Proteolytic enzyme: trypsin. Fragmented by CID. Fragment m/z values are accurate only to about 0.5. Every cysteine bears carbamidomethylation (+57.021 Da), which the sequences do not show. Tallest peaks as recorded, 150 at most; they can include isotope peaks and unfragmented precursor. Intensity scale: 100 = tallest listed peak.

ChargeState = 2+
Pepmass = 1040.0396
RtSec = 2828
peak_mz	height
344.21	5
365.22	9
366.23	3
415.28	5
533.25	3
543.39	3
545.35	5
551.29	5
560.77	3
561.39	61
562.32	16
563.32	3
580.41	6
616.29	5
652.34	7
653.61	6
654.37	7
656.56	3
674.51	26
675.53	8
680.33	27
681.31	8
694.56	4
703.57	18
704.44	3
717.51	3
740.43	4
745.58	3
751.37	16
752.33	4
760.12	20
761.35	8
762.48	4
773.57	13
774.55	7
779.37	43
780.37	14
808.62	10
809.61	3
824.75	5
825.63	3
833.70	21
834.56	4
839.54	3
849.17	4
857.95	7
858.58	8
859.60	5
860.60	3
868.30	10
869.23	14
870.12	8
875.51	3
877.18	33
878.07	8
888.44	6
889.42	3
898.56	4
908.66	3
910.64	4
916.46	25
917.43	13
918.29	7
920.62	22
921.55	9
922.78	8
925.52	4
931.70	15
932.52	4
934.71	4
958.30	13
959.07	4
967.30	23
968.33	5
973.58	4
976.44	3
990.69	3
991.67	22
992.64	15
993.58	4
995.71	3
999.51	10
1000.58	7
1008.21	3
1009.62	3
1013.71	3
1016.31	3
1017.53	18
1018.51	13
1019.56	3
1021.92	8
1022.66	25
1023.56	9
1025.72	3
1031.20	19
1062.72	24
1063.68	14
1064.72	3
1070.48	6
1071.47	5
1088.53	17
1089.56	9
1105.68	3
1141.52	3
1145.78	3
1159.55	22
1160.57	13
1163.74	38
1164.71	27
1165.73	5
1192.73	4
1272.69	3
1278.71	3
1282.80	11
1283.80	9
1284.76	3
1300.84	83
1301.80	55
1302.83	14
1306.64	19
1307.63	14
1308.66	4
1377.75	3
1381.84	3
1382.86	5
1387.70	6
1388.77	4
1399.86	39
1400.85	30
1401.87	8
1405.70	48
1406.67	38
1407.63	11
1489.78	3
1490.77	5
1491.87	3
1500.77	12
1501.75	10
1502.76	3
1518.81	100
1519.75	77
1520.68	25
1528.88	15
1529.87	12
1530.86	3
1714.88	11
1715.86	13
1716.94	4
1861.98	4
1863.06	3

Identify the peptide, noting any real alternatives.
YYSHEVHTAAFVLPVFAK
Confidence: 0.99
Close rivals: -

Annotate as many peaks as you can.
y3+ (365.22); y5+ (561.39); y6+ (674.51); y7+ (773.57); y8+ (920.62); y9+ (991.67); y10+ (1062.72); y11+ (1163.74); y12+ (1300.84); y13+ (1399.86); y14+ (1528.88); y15++ (833.70); y16++ (877.18); b4+ (551.29); b5+ (680.33); b6+ (779.37); b7+ (916.46); b8+ (1017.53); b9+ (1088.53); b10+ (1159.55); b11+ (1306.64); b12+ (1405.70); b12++ (703.57); b13+ (1518.81); b13++ (760.12); b14++ (808.62); b15+ (1714.88); b16+ (1861.98); b16++ (931.70); y5-H2O+ (543.39); y6-H2O+ (656.56); y11-H2O+ (1145.78); y12-H2O+ (1282.80); y13-H2O+ (1381.84); y13-NH3+ (1382.86); b4-H2O+ (533.25); b7-H2O+ (898.56); b8-H2O+ (999.51); b9-H2O+ (1070.48); b10-H2O+ (1141.52); b12-H2O+ (1387.70); b13-H2O+ (1500.77); a5+ (652.34); a6+ (751.37); a7+ (888.44); a12+ (1377.75); a13+ (1490.77); parent-H2O++ (1031.20); y3+ iso1 (366.23); y5+ iso1 (562.32); y6+ iso1 (675.53); b5+ iso1 (681.31); y7+ iso1 (774.55); b6+ iso1 (780.37); b7+ iso1 (917.43); y8+ iso1 (921.55); y9+ iso1 (992.64); b8-H2O+ iso1 (1000.58); b8+ iso1 (1018.51); y10+ iso1 (1063.68); b9+ iso1 (1089.56); b10+ iso1 (1160.57); y11+ iso1 (1164.71); y12+ iso1 (1301.80); b11+ iso1 (1307.63); b12-H2O+ iso1 (1388.77); y13+ iso1 (1400.85); b12+ iso1 (1406.67); b13-H2O+ iso1 (1501.75); b13+ iso1 (1519.75); y14+ iso1 (1529.87); b15+ iso1 (1715.86); b16+ iso1 (1863.06)

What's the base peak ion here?
m/z 1518.81 is assigned as b13+, that is, the first 13 residues (YYSHEVHTAAFVL), charge 1+.

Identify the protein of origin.
spermidine synthase (CHLRE_12g558450v5, A8JGX0), residues 291 to 308.